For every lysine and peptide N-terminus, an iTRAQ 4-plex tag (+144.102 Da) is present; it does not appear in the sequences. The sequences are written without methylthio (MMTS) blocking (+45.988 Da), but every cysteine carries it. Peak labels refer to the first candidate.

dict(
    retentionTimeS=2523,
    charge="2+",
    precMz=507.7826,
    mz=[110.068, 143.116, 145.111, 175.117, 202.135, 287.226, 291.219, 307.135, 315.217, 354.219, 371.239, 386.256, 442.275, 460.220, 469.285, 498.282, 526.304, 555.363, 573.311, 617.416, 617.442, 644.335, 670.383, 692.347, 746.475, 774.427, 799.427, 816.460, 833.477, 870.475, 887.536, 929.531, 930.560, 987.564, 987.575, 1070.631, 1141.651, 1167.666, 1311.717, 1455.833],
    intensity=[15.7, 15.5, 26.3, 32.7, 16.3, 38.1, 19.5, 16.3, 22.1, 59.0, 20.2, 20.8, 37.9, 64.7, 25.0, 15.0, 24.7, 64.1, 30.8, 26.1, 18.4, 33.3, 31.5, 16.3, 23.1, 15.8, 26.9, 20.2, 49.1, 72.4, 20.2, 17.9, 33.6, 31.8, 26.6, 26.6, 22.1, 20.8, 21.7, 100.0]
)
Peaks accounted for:
m/z 175.117: y1 +R
m/z 371.239: y3 +PV
m/z 442.275: y4 +A
m/z 555.363: y5 +L
m/z 670.383: y6 +D
m/z 799.427: y7 +E
m/z 460.220: b3 +AED
m/z 573.311: b4 +L
m/z 644.335: b5 +A
m/z 354.219: y3-NH3
Proposed peptide: AEDLAPVR
Posterior probability: 0.99
Other possibilities: none
PTMs: only the fixed ones
Formula: C41[13C]3H75N12[15N]O14
Matched intensity: 33%
Taxon: Acidithiobacillus ferrooxidans

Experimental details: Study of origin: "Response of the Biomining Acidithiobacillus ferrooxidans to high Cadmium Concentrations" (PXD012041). Sample source (organism): Acidithiobacillus ferrooxidans ATCC 53993. Cells washed, sonicated; proteins precipitated, reduced (TCEP), alkylated (MMTS), trypsin-digested, iTRAQ 4-plex labelled (114 control, 115 adapted 100 mM CdSO4, 116 75 mM CdSO4 shock), pooled; nanoLC C18 250 min gradient, TripleTOF 5600 IDA. Recorded for this sample: strain: ATCC 53993; material: cells; itraq mix: control (114), adapted to 100 mM CdSO4 (115), 60 min shock in 75 mM CdSO4 (116). Digest: trypsin. Source instrument: TripleTOF 5600.